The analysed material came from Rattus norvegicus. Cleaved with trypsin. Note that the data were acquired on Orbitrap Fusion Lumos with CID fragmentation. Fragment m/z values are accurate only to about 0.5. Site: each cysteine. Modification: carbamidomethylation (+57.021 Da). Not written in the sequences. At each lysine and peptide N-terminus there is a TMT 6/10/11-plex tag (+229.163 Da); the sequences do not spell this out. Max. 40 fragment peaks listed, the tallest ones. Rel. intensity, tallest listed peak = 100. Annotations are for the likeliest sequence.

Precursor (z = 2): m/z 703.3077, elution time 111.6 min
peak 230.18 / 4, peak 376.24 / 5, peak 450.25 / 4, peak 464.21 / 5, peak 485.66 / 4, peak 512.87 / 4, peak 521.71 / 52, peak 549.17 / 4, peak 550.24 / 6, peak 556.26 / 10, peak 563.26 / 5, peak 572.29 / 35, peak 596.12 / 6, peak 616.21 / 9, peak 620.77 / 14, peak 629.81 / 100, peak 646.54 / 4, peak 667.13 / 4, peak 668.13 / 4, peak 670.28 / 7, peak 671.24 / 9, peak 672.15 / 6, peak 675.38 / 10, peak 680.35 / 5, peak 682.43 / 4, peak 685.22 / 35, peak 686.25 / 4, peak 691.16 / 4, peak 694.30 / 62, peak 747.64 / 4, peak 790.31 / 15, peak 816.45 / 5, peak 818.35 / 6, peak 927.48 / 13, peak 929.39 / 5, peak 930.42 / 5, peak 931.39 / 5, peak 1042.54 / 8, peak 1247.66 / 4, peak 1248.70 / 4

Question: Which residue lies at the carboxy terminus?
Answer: E, that is, glutamate.

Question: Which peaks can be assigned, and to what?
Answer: 464.21 b5++; 521.71 b6++; 556.26 b2; 572.29 b7++; 616.21 y5; 620.77 b8-H2O++; 629.81 b8++; 675.38 a3; 685.22 b3-H2O or y6-H2O; 694.30 precursor-H2O++; 790.31 b4; 927.48 b5; 1042.54 b6

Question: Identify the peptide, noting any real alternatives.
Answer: YYFSHDTDE (0.98)

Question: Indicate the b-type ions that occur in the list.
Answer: b2, b4, b5, b6, b7 and b8.

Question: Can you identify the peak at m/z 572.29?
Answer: The m/z 572.29 peak is b7++, meaning the first 7 residues (YYFSHDT), charge 2+.

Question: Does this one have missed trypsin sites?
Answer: No, none.

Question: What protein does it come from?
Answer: Ubiquitin-like modifier activating enzyme 6 (Uba6, A0ABK0LTY5), residues 1309 to 1317.